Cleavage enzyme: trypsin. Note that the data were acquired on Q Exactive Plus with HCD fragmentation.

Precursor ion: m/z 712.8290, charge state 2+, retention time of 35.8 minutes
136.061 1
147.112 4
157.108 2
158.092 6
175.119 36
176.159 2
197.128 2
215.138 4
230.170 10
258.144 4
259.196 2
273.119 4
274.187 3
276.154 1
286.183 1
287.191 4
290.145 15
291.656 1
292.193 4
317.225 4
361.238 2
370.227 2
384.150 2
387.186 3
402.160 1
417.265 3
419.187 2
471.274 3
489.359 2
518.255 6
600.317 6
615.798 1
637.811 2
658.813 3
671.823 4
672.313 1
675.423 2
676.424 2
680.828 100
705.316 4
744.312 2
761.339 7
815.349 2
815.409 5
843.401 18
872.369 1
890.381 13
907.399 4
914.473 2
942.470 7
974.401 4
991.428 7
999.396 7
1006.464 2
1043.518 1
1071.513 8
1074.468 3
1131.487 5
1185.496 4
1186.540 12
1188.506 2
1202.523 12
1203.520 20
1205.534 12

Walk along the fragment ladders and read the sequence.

The neutral mass of the precursor (m/z 712.8290, 2+) is 1423.643 Da.

y ladder, starting at 19.018 for water plus a proton, read from the C-terminus:
y1 175.119: +156.101 = R
y2 290.145: +115.026 = D
y3 419.187: +129.042 = E
y4 518.255: +99.068 = V
y6 761.339: +243.084 = perhaps D + Q, or E + N, or G + W (order unknown)
y7 890.381: +129.042 = E
y8 991.428: +101.047 = T
Step from the final y ion to the whole peptide (MH+): 433.22 = perhaps G + M(+15.99), after taking off the terminal +229.16 (order unknown)

b series read N-terminus first; origin at a proton (1.007):
b1 287.191: +286.184 = G with the terminal +229.16
b? 907.399: +620.208 = a stretch that the mass alone does not identify
b? 1006.464: +99.065 = V
Beyond the last b ion, up to the whole peptide (MH+, less water): 400.18 = a stretch that the mass alone does not identify

From b 287.191, y 991.428 and the neutral mass: 147.04 = M(+15.99)

From these steps alone: [TMT6plex]-GM[Oxidation]TE{243.084}VEDR.

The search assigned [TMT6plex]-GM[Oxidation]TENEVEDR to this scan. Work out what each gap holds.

NE accounts for the 243.084 gap (calc. 243.086).
Calculated mass 1423.645 Da; observed 1423.643 Da.

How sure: very strong
Identified fragments: 175.12 = y1+ | 290.15 = y2+ | 419.19 = y3+ | 518.26 = y4+ | 761.34 = y6+ | 890.38 = y7+ | 991.43 = y8+ | 287.19 = b1+ | 907.40 = b6+ | 1006.46 = b7+ | 157.11 = y1-H2O+ | 158.09 = y1-NH3+ | 273.12 = y2-NH3+ | 402.16 = y3-NH3+ | 744.31 = y6-NH3+ | 872.37 = y7-H2O+ | 974.40 = y8-NH3+ | 1074.47 = y9-CH4SO+ | 370.23 = b2-CH4SO+ | 471.27 = b3-CH4SO+ | 600.32 = b4-CH4SO+ | 843.40 = b6-CH4SO+ | 942.47 = b7-CH4SO+ | 1071.51 = b8-CH4SO+ | 1186.54 = b9-CH4SO+ | 259.20 = a1+ | 680.83 = p-CH4SO++ | 230.17 = cleaved tag